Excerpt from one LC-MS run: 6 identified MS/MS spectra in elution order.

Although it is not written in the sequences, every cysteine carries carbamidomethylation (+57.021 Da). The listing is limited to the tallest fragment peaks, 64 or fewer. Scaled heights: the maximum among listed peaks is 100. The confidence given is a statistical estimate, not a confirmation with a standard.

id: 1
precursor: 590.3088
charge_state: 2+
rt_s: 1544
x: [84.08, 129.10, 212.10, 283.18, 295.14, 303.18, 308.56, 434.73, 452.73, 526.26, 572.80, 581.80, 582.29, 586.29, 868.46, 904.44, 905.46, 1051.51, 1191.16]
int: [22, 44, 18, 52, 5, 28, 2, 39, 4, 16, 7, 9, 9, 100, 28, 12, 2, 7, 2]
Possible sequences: {"KFDKETQQR": 0.90}
Peaks accounted for: 303.18 [y2] | 904.44 [y7] | 452.73 [y7²⁺] | 1051.51 [y8] | 526.26 [y8²⁺] | 581.80 [parent-NH3²⁺] | 84.08 [imm(K-NH3)]

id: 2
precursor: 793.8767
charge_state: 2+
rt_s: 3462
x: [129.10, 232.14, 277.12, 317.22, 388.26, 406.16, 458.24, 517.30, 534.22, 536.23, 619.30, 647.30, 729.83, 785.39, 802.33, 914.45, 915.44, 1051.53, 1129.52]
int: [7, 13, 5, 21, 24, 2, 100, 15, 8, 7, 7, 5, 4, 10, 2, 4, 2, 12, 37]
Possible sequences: {"KYEDHEIVDPEGR": 0.99}
Peaks accounted for: 232.14 [y2] | 458.24 [y4] | 914.45 [y8] | 1051.53 [y9] | 729.83 [y12²⁺] | 536.23 [b4] | 802.33 [b6] | 915.44 [b7] | 1129.52 [b9]

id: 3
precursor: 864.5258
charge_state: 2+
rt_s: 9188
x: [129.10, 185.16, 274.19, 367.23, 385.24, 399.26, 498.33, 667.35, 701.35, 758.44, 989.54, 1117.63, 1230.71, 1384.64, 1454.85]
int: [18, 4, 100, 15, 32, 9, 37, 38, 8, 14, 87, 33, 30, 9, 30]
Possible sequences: {"LVTAIIKPFKLDDVR": 0.90}
Peaks accounted for: 274.19 [y2] | 989.54 [y8] | 1117.63 [y9] | 1230.71 [y10] | 758.44 [y13²⁺] | 385.24 [b4] | 498.33 [b5] | 1454.85 [b13] | 367.23 [b4-H2O] | 185.16 [a2] | 399.26 [TAII internal]

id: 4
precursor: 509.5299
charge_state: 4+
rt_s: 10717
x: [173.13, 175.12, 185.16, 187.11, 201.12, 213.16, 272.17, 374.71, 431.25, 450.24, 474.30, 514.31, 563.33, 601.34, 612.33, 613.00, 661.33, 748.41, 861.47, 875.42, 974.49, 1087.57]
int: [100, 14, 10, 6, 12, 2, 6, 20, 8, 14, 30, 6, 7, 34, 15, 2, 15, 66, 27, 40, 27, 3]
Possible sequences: {"SIIRFEDVDVIFSNKPR": 0.90}
Peaks accounted for: 175.12 [y1] | 272.17 [y2] | 514.31 [y4] | 601.34 [y5] | 748.41 [y6] | 374.71 [y6²⁺] | 431.25 [y7²⁺] | 612.33 [y15³⁺] | 201.12 [b2] | 173.13 [a2] | 185.16 [VI-CO internal] | 213.16 [VI internal]

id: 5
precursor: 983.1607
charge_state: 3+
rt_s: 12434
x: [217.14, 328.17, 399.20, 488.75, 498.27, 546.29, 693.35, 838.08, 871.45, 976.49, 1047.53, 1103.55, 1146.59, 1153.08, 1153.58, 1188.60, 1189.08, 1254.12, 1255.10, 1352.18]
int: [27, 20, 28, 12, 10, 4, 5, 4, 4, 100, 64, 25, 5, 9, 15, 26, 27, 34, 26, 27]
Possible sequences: {"LMPVMAVSNSTLQKDDAVAPWFAAAGEK": 0.90}
Peaks accounted for: 546.29 [y6] | 693.35 [y7] | 976.49 [y9] | 488.75 [y9²⁺] | 1047.53 [y10] | 1146.59 [y11] | 1103.55 [y21²⁺] | 1153.08 [y22²⁺] | 1188.60 [y23²⁺] | 1254.12 [y24²⁺] | 1352.18 [y26²⁺] | 217.14 [a2] | 328.17 [MPV internal] | 399.20 [PVMA internal] | 1153.58 [y22²⁺+i]

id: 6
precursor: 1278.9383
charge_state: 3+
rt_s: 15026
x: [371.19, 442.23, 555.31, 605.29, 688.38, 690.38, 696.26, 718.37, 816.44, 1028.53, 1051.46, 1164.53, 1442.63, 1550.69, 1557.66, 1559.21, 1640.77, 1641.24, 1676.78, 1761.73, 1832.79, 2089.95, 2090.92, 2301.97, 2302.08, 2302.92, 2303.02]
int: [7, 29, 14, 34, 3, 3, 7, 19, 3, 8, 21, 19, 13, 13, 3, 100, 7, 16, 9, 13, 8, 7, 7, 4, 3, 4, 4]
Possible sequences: {"IGIEAAYPPFAFKQPDGSIAGFDYDIGNALCEEMK": 0.90}
Peaks accounted for: 696.26 [y5] | 1051.46 [y9] | 1164.53 [y10] | 1442.63 [y12] | 1557.66 [y13] | 1761.73 [y15] | 1832.79 [y16] | 2089.95 [y19] | 2301.97 [y21] | 1559.21 [y28²⁺] | 1640.77 [y29²⁺] | 555.31 [b6] | 718.37 [b7] | 1550.69 [y28-NH3²⁺] | 1028.53 [b20-H2O²⁺] | 690.38 [a7] | 371.19 [GIEA internal] | 688.38 [PPFAFK internal]

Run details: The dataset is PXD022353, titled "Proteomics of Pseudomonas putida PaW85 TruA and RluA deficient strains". The sample is from Pseudomonas putida KT2440. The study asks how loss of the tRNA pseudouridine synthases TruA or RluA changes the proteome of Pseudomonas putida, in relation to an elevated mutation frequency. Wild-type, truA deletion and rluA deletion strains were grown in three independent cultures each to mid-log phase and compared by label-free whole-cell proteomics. The protein sample was treated with trypsin for digestion. Note that the instrument was LTQ Orbitrap XL.